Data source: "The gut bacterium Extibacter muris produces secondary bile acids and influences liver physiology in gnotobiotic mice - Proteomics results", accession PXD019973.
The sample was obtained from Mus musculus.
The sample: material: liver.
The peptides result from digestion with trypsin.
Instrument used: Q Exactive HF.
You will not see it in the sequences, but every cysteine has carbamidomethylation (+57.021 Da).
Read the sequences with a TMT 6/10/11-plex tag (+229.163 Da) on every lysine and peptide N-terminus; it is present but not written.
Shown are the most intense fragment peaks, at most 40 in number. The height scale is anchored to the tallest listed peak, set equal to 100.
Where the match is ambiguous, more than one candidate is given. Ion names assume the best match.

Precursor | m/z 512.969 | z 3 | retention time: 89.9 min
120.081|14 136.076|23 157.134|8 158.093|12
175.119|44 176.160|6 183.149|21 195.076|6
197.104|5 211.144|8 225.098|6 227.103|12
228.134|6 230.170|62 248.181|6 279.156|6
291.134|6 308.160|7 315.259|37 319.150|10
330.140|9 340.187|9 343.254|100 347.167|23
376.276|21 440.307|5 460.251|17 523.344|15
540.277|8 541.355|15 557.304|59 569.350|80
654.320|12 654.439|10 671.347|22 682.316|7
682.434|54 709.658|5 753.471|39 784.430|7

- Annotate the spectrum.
  * 175.12 = y1
* 347.17 = y3
* 460.25 = y4
* 557.30 = y5
* 279.16 = y5^2
* 671.35 = y6
* 784.43 = y7
* 343.25 = b1
* 440.31 = b2
* 569.35 = b3
* 682.43 = b4
* 753.47 = b5
* 158.09 = y1-17
* 330.14 = y3-17
* 540.28 = y5-17
* 654.32 = y6-17
* 315.26 = a1
* 541.36 = a3
* 654.44 = a4
* 183.15 = internal PL-28
* 211.14 = internal PL
* 227.10 = internal PE
* 228.13 = internal IN
* 340.19 = internal PEL
* 230.17 = intact tag

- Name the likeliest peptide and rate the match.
  IPELAINPLGDR 99%